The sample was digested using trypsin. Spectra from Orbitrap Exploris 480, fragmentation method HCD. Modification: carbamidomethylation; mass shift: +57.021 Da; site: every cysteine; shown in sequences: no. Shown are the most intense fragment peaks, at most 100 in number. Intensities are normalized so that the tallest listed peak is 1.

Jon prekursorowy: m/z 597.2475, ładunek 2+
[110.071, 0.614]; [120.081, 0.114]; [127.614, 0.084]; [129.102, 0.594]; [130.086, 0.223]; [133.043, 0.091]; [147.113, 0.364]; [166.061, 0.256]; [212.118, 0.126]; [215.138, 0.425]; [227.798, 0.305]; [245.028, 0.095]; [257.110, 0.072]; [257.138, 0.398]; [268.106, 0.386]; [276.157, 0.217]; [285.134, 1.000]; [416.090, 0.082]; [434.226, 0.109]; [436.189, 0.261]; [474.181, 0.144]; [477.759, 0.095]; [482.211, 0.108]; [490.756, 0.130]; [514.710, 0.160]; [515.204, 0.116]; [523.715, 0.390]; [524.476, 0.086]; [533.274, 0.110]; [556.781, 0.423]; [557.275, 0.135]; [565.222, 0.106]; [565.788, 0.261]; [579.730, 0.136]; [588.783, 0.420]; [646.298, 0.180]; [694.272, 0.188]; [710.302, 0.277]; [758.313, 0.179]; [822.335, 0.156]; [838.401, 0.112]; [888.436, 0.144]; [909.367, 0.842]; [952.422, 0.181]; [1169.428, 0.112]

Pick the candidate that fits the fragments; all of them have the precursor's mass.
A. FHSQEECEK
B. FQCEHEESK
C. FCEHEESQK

A, namely FHSQEECEK. Matched b and y ion counts: 10 for A, 2 for B and 2 for C.

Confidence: 0.99
Peaks accounted for: 110.071 is imm(H) | 120.081 is imm(F) | 129.102 is y1-18 | 130.086 is y1-17 | 133.043 is imm(C(cam)) | 147.113 is y1 | 257.138 is a2 | 276.157 is y2 | 285.134 is b2 | 436.189 is y3 | 474.181 is internal SQEE | 482.211 is b4-18 | 514.710 is y8-18^2 | 515.204 is y8-17^2 | 523.715 is y8^2 | 565.222 is y4 | 694.272 is y5 | 758.313 is b6 | 822.335 is y6 | 909.367 is y7